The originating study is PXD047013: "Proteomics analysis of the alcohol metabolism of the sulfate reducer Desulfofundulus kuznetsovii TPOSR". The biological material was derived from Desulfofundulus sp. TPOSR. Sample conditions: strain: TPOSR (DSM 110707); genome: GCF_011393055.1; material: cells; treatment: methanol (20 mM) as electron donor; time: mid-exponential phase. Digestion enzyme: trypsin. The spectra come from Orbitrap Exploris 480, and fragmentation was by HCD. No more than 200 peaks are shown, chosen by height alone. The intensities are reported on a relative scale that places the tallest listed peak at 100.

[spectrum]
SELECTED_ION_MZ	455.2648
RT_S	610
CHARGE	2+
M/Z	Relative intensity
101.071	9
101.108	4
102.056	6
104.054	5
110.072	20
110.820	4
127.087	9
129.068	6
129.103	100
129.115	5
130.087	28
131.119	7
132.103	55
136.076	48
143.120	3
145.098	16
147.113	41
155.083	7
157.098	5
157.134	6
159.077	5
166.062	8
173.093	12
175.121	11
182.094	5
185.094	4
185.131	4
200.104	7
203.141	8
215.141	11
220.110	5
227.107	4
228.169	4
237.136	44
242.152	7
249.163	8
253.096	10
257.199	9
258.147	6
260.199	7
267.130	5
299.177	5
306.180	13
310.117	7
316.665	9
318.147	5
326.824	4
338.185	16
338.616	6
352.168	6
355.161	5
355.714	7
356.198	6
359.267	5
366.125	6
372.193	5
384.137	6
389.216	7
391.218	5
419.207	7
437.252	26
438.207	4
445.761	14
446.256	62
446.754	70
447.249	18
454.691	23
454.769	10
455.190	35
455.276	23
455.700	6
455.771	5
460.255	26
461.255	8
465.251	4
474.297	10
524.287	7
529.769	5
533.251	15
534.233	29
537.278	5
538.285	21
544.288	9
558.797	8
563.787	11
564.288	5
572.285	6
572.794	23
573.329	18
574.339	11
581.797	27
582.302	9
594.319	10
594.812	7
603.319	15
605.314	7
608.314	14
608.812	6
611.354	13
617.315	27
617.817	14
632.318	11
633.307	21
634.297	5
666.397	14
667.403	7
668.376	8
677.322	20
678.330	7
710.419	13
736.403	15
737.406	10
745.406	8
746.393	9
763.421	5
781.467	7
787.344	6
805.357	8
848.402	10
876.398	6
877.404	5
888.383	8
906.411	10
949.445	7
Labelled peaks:
147.113	y1
260.199	y2
359.267	y3
474.297	y4
611.354	y5
306.180	y5(2+)
710.419	y6
355.714	y6(2+)
781.467	y7
200.104	b2
299.177	b3
763.421	b7
129.103	y1-H2O
130.087	y1-NH3
594.319	y5-NH3
182.094	b2-H2O
419.207	b4-NH3
533.251	b5-H2O
534.233	b5-NH3
267.130	b5-H2O(2+)
632.318	b6-H2O
633.307	b6-NH3
316.665	b6-H2O(2+)
745.406	b7-H2O
746.393	b7-NH3
101.071	a1
446.256	prec-H2O(2+)
446.754	prec-NH3(2+)
465.251	int. HDVL
101.108	imm K
110.072	imm H
Peptide: QAVHDVLK (99%)
Formula: C40H68N12O12; Monoisotopic mass: 908.5080 Da; Explained intensity: 35%; Bonds covered: 7 of 7; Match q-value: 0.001; Precursor neutral mass: 908.515 Da